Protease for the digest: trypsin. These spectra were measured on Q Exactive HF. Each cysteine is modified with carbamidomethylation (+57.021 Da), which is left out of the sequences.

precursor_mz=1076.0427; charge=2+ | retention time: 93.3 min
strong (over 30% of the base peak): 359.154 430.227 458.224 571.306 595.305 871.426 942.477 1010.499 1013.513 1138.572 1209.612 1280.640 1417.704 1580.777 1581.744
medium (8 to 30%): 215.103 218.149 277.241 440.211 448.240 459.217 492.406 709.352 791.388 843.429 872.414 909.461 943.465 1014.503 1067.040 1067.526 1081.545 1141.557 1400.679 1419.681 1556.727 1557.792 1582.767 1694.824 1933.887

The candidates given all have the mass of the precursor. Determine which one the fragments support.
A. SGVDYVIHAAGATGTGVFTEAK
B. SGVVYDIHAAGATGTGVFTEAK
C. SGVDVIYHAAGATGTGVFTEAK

(C)

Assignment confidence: confident, 99%
Ion assignments: {"y14": 1280.640, "y12": 1138.572, "y13": 1209.612, "y15": 1417.704, "y16": 1580.777, "b5": 458.224, "b9": 942.477, "b10": 1013.513, "y5": 595.305, "b6": 571.306, "b4": 359.154, "b8": 871.426, "y10": 1010.499, "y4-H2O": 430.227, "y2": 218.149, "y4": 448.240, "precursor-NH3²⁺": 1067.526, "y15²⁺": 709.352, "b12": 1141.557, "precursor-H2O²⁺": 1067.040, "b18-H2O²⁺": 843.429, "b5-H2O": 440.211, "y9": 909.461, "b15": 1400.679, "y11": 1081.545, "internal-VD": 215.103}